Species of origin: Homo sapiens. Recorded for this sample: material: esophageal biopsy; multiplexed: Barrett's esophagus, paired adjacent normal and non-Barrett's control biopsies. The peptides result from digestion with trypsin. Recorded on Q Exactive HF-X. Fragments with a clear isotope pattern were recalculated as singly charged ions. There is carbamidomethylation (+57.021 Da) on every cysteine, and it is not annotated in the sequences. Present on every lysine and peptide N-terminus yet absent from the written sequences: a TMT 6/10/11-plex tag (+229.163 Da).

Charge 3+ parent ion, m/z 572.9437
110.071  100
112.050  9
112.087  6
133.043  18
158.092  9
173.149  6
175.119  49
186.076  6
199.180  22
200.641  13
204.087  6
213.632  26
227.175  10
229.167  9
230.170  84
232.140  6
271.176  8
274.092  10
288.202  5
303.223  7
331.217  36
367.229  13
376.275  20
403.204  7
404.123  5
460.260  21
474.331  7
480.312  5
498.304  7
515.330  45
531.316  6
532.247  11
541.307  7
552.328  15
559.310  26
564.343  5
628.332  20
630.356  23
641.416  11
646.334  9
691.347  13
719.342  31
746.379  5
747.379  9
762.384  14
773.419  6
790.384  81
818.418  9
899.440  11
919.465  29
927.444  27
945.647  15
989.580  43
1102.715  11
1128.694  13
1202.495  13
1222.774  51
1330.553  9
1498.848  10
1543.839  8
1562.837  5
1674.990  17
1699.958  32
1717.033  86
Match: TPMCAHCN(deam)QVIR 99%
Calculated monoisotopic mass: 1715.8109 Da
Share of listed intensity explained: 50%
Cleavages seen: 10 of 11
Observed mass: 1715.809 Da
Order not fixed by the main ion series: P2-M3
Labelled peaks:
110.071  100 (imm(H))
112.050  9 (n/a)
112.087  6 (imm(R-NH3))
133.043  18 (imm(C(cam)))
158.092  9 (y1-NH3)
173.149  6 (n/a)
175.119  49 (y1)
186.076  6 (n/a)
199.180  22 (n/a)
200.641  13 (n/a)
204.087  6 (n/a)
213.632  26 (n/a)
227.175  10 (n/a)
229.167  9 (n/a)
230.170  84 (tag ion)
232.140  6 (n/a)
271.176  8 (y2-NH3)
274.092  10 (n/a)
288.202  5 (y2)
303.223  7 (a1)
331.217  36 (b1)
367.229  13 (n/a)
376.275  20 (n/a)
403.204  7 (n/a)
404.123  5 (CN(deam)Q internal)
460.260  21 (n/a)
474.331  7 (n/a)
480.312  5 (n/a)
498.304  7 (y4-NH3)
515.330  45 (y4)
531.316  6 (a3)
532.247  11 (n/a)
541.307  7 (n/a)
552.328  15 (n/a)
559.310  26 (b3)
564.343  5 (n/a)
628.332  20 (n/a)
630.356  23 (y5)
641.416  11 (n/a)
646.334  9 (n/a)
691.347  13 (a4)
719.342  31 (b4)
746.379  5 (n/a)
747.379  9 (n/a)
762.384  14 (a5)
773.419  6 (n/a)
790.384  81 (b5)
818.418  9 (n/a)
899.440  11 (a6)
919.465  29 (n/a)
927.444  27 (b6)
945.647  15 (n/a)
989.580  43 (n/a)
1102.715  11 (n/a)
1128.694  13 (n/a)
1202.495  13 (b8)
1222.774  51 (n/a)
1330.553  9 (b9)
1498.848  10 (n/a)
1543.839  8 (n/a)
1562.837  5 (n/a)
1674.990  17 (n/a)
1699.958  32 (n/a)
1717.033  86 (n/a)